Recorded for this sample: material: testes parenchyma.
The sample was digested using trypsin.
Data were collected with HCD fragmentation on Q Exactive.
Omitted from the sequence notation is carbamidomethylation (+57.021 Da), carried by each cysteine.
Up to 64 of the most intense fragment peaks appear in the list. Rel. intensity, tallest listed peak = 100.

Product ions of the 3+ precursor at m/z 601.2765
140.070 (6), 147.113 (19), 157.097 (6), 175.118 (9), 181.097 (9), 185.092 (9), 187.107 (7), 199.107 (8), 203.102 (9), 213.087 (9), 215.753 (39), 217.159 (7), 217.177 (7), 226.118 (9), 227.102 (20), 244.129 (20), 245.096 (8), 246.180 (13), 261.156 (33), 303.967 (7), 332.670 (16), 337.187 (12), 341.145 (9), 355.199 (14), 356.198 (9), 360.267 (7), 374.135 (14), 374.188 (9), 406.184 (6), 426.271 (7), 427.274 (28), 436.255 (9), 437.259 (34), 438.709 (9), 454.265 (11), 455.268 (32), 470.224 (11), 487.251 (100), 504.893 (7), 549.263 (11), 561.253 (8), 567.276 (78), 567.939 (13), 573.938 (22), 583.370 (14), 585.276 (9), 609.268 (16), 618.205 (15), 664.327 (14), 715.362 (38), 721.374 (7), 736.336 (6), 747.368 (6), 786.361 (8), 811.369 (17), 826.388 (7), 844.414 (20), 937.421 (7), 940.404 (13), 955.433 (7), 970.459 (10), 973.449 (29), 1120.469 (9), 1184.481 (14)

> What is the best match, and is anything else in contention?
ETKPEPM[Oxidation]EEDLPENK [very strong, 99%]

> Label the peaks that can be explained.
y1	147.113
internal-PE-CO	199.107
a2	203.102
b2-H2O	213.087
internal-PE	227.102
y4^2	244.129
internal-PM[Oxidation]	245.096
y2	261.156
b6-H2O^2	332.670
internal-KPE-H2O	337.187
internal-PEN	341.145
internal-KPE	355.199
internal-EPM[Oxidation]	374.135
b7-H2O^2	406.184
y4-NH3	470.224
y4	487.251
b5-H2O	567.276
y10^2	609.268
internal-PM[Oxidation]EED	618.205
b6-H2O	664.327
y6	715.362
y13^2	786.361
b7-H2O	811.369
y7-H2O	826.388
b8-H2O	940.404
y8-H2O	955.433
y8	973.449
b10-H2O	1184.481

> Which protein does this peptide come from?
Stress-induced-phosphoprotein 1 (STIP1, Q3ZBZ8), residues 208 to 222 (other genes whose proteins hold it: 1).